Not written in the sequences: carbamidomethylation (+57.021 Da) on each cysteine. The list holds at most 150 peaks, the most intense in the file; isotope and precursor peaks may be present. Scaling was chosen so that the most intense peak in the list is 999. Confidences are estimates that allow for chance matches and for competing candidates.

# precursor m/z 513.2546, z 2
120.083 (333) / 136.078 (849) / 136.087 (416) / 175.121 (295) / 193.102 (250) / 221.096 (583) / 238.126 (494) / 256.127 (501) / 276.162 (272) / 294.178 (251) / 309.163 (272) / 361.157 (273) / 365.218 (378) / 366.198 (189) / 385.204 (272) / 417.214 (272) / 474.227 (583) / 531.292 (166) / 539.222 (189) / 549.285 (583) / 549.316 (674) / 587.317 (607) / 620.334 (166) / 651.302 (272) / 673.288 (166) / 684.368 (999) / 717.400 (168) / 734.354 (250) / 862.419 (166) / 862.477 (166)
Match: YGANAPSAFK [99%]
PTMs: none
Formula: C47H68N12O14
Matched intensity: 41%
Annotation: 294.178 -> y2 | 365.218 -> y3 | 549.316 -> y5 | 620.334 -> y6 | 734.354 -> y7 | 862.419 -> y9 | 221.096 -> b2 | 531.292 -> y5-H2O | 193.102 -> a2 | 256.127 -> int(APS) | 120.083 -> immonium F | 136.078 -> immonium Y

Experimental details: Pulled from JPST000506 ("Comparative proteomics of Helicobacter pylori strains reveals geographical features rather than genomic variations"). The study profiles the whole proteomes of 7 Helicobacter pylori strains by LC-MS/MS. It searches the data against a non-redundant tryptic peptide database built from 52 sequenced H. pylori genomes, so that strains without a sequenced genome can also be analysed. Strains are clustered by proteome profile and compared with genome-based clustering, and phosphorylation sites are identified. Sample conditions: organism: Helicobacter pylori. Proteolysis was carried out with trypsin.